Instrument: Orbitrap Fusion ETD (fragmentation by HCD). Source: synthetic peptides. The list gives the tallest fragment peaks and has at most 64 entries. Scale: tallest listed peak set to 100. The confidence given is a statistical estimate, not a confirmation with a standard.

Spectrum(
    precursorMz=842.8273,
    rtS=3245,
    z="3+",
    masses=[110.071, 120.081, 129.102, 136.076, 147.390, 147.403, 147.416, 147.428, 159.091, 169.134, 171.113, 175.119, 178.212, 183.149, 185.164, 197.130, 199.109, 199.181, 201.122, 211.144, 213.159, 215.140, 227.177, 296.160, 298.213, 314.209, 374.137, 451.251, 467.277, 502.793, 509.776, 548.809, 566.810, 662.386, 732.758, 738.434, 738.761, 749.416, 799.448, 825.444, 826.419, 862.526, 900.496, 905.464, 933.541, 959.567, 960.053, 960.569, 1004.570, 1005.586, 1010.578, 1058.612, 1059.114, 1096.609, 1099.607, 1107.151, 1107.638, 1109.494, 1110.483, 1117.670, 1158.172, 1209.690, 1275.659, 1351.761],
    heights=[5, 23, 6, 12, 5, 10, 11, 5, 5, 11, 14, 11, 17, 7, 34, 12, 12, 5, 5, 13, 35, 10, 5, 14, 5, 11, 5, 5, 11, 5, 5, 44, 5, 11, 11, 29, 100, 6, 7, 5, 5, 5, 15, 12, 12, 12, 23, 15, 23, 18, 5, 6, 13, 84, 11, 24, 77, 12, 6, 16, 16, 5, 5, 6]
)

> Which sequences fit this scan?
#1 VITPPTPISVGLAAIPVTHSLSLSR [99%]

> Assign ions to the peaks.
y1 175.12
y6 662.39
y7 799.45
y8 900.50
y10 1096.61
y10^2+ 548.81
y11 1209.69
y13 1351.76
y19^2+ 959.57
y21^2+ 1058.61
y22^2+ 1107.15
y22^3+ 738.43
b2 213.16
b3 314.21
b10 1005.59
a2 185.16
internal TPP 296.16
imm. H 110.07
y19^2+ isotope 960.05
y19^2+ 2nd isotope 960.57
y21^2+ isotope 1059.11